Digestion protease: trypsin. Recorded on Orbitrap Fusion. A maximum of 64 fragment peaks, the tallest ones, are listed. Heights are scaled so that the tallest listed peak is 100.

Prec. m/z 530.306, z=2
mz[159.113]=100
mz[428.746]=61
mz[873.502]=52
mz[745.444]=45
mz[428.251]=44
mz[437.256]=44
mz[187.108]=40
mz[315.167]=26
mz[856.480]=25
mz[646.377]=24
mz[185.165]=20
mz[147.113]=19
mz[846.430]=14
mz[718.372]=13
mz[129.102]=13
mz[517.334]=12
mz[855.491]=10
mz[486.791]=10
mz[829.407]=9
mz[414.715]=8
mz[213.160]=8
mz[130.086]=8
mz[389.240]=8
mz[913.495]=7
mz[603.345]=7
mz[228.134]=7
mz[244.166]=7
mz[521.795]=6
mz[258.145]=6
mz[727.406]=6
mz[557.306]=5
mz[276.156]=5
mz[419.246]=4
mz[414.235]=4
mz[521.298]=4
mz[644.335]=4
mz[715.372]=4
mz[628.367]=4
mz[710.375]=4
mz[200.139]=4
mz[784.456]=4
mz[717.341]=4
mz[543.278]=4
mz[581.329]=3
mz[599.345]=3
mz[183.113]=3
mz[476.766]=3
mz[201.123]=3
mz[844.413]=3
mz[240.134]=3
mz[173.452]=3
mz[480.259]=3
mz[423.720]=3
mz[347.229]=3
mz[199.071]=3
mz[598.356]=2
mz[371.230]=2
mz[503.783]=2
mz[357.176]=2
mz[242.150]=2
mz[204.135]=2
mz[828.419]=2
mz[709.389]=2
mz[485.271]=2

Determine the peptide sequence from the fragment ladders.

In neutral form, the 2+ precursor at m/z 530.306 has a mass of 1058.597 Da.

For the y series, read from the C-terminus and start from water plus a proton (19.018):
y1 147.113: +128.095 = K
y2 276.156: +129.043 = E
y3 389.240: +113.084 = L/I
y4 517.334: +128.094 = K
y5 646.377: +129.043 = E
y6 745.444: +99.067 = V
y7 873.502: +128.058 = Q
What is left from the last y ion to MH+: 186.10 = a gap consistent with S + V

The b series goes from the N-terminus, and its starting value is a proton (1.007):
b2 187.108: +186.101 = a gap consistent with S + V
b3 315.167: +128.059 = Q
b4 414.235: +99.068 = V
b5 543.278: +129.043 = E
b7 784.456: +241.178 = a gap consistent with K + L/I
b8 913.495: +129.039 = E
Between the last b ion and the whole peptide (MH+ - H2O): 128.10 = K

Combined: <186.101>QVEKLEK. These steps give only the mass of each gap. Leu and Ile weigh the same, so both are written L.

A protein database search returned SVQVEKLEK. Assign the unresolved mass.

186.101: SV, 186.100 by calculation
Peptide mass: 1058.597 Da (calculated).

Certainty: 99%
Assignments:
129.102,y1-H2O
130.086,y1-NH3
147.113,y1
159.113,a2
187.108,b2
200.139,int(VQ-CO)
228.134,int(VQ)
258.145,y2-H2O
276.156,y2
315.167,b3
357.176,int(QVE)
371.230,y3-H2O
389.240,y3
414.235,b4
428.251,y7-H2O²⁺
428.746,y7-NH3²⁺
437.256,y7²⁺
485.271,int(QVEK)
486.791,y8²⁺
517.334,y4
521.298,precursor-H2O²⁺
521.795,precursor-NH3²⁺
543.278,b5
628.367,y5-H2O
646.377,y5
745.444,y6
784.456,b7
855.491,y7-H2O
856.480,y7-NH3
873.502,y7
913.495,b8
Looks chimeric with: VLQDGAQTVK/2 at m/z 529.80, with b2 213.160, y3 347.229, y6 603.345, y7 718.372, y8 846.430